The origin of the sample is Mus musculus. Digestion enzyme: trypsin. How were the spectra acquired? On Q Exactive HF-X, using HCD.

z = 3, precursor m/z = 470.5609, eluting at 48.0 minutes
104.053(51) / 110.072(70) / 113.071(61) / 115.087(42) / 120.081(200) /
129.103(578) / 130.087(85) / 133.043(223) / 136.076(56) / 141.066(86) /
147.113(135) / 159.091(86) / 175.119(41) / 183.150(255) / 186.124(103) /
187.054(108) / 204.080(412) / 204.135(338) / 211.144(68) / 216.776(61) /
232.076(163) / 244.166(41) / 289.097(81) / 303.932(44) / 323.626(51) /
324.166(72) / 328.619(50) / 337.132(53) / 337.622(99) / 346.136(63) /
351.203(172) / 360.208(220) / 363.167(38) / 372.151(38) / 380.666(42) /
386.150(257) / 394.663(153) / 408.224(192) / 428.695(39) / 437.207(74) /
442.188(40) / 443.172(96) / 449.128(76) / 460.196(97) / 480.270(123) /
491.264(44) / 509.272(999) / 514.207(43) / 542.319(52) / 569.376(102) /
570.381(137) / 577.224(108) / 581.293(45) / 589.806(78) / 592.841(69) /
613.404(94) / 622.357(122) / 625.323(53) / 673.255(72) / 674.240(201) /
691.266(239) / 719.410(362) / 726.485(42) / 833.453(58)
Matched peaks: {"y1 +K": 147.113, "y2 +G": 204.135, "y3 +F": 351.203, "y4 +G": 408.224, "y5 +T": 509.272, "y6 +I": 622.357, "y7 +P": 719.410, "y7 2+": 360.208, "y8 +N": 833.453, "y11 2+ +GC(cam)K": 589.806, "y12 2+ +A": 625.323, "b2 +C(cam)A": 232.076, "b3 +G": 289.097, "b4 +C(cam)": 449.128, "b5 +K": 577.224, "b6 +N": 691.266, "b6 2+": 346.136, "b7 2+ +P": 394.663, "y1-H2O": 129.103, "y1-NH3": 130.087, "y2-H2O": 186.124, "y5-H2O": 491.264, "y11-NH3 2+": 581.293, "b6-H2O": 673.255, "b6-NH3": 674.240, "b6-H2O 2+": 337.132, "b6-NH3 2+": 337.622, "b7-NH3 2+": 386.150, "a1": 133.043, "a2": 204.080, "internal PI-CO": 183.150, "internal PI": 211.144, "internal TGFG": 363.167, "internal GC(cam)KN": 460.196, "immonium F": 120.081}
Interpretation: C(cam)AGC(cam)KNPITGFGK - 0.99
Mods: carbamidomethylation on C1 and carbamidomethylation on C4 | Calculated monoisotopic mass: 1408.6591 Da | Bond coverage: 12 of 12 | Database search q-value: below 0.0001